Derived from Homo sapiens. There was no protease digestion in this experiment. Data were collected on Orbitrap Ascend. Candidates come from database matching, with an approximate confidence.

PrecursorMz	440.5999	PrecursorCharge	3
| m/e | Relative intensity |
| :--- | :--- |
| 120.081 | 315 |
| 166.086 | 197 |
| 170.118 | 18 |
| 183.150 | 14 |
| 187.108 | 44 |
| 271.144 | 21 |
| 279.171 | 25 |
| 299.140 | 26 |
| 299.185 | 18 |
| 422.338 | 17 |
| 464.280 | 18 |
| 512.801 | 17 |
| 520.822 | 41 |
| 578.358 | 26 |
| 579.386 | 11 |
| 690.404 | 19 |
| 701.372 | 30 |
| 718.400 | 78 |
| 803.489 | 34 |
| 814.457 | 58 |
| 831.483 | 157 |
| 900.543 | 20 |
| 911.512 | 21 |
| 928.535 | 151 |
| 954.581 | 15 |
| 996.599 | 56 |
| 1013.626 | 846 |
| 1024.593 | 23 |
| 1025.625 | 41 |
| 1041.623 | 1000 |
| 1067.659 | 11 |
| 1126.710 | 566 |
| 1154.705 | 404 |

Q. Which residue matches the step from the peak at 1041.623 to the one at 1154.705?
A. Gap of 113.082 observed, consistent with residue mass 113.084 for leucine or isoleucine (L/I).

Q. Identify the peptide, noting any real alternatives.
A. RYLRELPLLF
P(correct): 0.99

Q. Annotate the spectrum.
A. 166.086 y1, 279.171 y2, 718.400 b5, 831.483 b6, 928.535 b7, 1041.623 b8, 1154.705 b9, 701.372 b5-NH3, 814.457 b6-NH3, 911.512 b7-NH3, 1024.593 b8-NH3, 512.801 b8-NH3++, 690.404 a5, 803.489 a6, 900.543 a7, 1013.626 a8, 1126.710 a9, 120.081 immonium F

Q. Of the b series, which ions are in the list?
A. b5, b6, b7, b8 and b9.

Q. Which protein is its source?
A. Transmembrane protein 214 (TMEM214, Q6NUQ4), residues 611 to 620.

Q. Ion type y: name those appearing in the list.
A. y1 and y2.